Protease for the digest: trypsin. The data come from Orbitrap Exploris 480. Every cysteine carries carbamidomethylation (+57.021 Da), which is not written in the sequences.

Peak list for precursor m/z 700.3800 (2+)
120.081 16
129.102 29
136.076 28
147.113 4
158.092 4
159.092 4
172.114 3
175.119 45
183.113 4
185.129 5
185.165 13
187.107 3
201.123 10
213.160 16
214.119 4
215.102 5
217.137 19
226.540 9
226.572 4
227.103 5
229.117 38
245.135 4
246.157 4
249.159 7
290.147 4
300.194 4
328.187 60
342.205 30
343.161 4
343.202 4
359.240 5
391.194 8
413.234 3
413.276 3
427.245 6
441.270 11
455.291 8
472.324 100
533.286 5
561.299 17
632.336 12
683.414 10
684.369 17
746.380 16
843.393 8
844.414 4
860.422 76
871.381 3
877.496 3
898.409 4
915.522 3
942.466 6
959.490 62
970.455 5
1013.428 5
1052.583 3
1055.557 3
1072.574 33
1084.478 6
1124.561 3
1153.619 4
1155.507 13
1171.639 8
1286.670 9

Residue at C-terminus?
D (aspartate).

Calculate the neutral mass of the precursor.
The calculation (m/z − 1.00728) × 2 returns 1398.745 Da.

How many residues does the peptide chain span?
13 amino acid residues.

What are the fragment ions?
290.15 is y2; 391.19 is y3; 561.30 is y5; 632.34 is y6; 746.38 is y7; 860.42 is y8; 959.49 is y9; 1072.57 is y10; 1171.64 is y11; 1286.67 is y12; 229.12 is b2; 328.19 is b3; 441.27 is b4; 843.39 is y8-NH3; 942.47 is y9-NH3; 1055.56 is y10-NH3; 201.12 is a2; 300.19 is a3; 413.28 is a4; 185.17 is VL-CO internal; 187.11 is DV-CO internal; 213.16 is VL internal; 214.12 is VN internal; 215.10 is DV internal

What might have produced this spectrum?
IDVLVNNAGITRD (confidence 0.99)